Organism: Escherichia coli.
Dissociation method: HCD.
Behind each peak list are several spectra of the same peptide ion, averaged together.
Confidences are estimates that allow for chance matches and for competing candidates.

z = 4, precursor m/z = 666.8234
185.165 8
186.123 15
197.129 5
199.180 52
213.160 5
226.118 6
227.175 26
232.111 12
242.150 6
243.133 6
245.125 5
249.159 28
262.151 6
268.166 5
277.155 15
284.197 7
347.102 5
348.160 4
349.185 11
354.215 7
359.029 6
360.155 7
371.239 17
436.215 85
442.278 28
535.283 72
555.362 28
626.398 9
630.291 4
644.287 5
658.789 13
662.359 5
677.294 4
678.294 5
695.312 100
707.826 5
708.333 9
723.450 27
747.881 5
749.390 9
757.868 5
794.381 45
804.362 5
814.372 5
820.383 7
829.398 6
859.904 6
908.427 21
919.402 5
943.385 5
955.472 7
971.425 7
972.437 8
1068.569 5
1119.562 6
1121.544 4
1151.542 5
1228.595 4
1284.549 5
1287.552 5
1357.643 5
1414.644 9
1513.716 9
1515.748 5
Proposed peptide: LLEGEEQRLC[Carbamidomethyl]EGVGSVNVC[Carbamidomethyl]VSSSR
Conf.: 99%
Modified residues: carbamidomethylation on C10 and carbamidomethylation on C19 | Chemical formula: C107H182N34O41S2 | Calculated monoisotopic mass: 2663.2643 Da | Intensity explained: 60% | Bond coverage: 16 of 23
Peaks accounted for:
185.165 8 n/a
186.123 15 n/a
197.129 5 n/a
199.180 52 a2
213.160 5 n/a
226.118 6 n/a
227.175 26 b2
232.111 12 n/a
242.150 6 n/a
243.133 6 internal LE
245.125 5 y2-NH3
249.159 28 n/a
262.151 6 y2
268.166 5 n/a
277.155 15 n/a
284.197 7 n/a
347.102 5 internal C[Carbamidomethyl]EG
348.160 4 y6(2+)
349.185 11 y3
354.215 7 n/a
359.029 6 n/a
360.155 7 n/a
371.239 17 n/a
436.215 85 y4
442.278 28 n/a
535.283 72 y5
555.362 28 n/a
626.398 9 n/a
630.291 4 n/a
644.287 5 n/a
658.789 13 n/a
662.359 5 n/a
677.294 4 y6-H2O
678.294 5 y6-NH3
695.312 100 y6
707.826 5 b12(2+)
708.333 9 y19(3+)
723.450 27 n/a
747.881 5 n/a
749.390 9 n/a
757.868 5 n/a
794.381 45 y7
804.362 5 n/a
814.372 5 n/a
820.383 7 b15-H2O(2+)
829.398 6 b15(2+)
859.904 6 n/a
908.427 21 y8
919.402 5 n/a
943.385 5 n/a
955.472 7 b8
971.425 7 n/a
972.437 8 n/a
1068.569 5 b9
1119.562 6 n/a
1121.544 4 n/a
1151.542 5 y11
1228.595 4 b10
1284.549 5 n/a
1287.552 5 n/a
1357.643 5 b11
1414.644 9 b12
1513.716 9 b13
1515.748 5 n/a